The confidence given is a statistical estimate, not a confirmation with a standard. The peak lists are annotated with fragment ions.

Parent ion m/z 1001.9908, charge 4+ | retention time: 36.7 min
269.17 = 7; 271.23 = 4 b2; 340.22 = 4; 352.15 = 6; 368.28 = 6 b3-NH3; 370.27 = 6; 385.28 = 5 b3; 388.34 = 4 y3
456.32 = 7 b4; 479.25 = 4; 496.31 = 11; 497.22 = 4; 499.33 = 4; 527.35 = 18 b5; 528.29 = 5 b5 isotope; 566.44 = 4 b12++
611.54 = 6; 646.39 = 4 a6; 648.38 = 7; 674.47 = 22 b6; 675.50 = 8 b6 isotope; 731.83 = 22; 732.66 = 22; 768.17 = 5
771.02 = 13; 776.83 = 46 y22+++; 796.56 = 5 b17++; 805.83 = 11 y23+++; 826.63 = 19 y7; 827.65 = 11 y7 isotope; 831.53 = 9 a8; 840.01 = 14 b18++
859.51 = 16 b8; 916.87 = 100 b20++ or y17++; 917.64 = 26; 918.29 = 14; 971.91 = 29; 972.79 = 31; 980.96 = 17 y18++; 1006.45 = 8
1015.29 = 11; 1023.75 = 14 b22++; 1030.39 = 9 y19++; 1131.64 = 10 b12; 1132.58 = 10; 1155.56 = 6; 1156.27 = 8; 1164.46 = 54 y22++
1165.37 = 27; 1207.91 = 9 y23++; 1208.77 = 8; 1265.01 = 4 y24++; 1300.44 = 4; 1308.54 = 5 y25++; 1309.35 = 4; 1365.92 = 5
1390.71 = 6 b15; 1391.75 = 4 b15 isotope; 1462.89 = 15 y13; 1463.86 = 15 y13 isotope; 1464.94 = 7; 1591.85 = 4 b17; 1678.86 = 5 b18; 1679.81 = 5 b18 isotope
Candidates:
- NRNAAFGQSGGAGSDSNSPGNVQPNSAPSVESHPVLEKLK: secure, 99%
Modifications: none | Precursor error: -0.8 ppm | Matched intensity: 61% | Cleavages seen: 16 of 39 | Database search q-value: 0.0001 | From protein: YTH domain-containing family protein 1 (YTHDF1, Q9BYJ9) | Location: 333-372 | Species: Homo sapiens | Precursor neutral mass: 4003.934 Da

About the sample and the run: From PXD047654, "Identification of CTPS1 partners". The sample was taken from Homo sapiens. Conditions of this sample: strain: HEK293T; material: cells; extract: GFP-Trap immunoprecipitate, on-bead tryptic digest. Digestion of the proteins employed trypsin. Note that the data were acquired on Orbitrap Fusion with HCD fragmentation. Fragment tolerance: 0.5 m/z.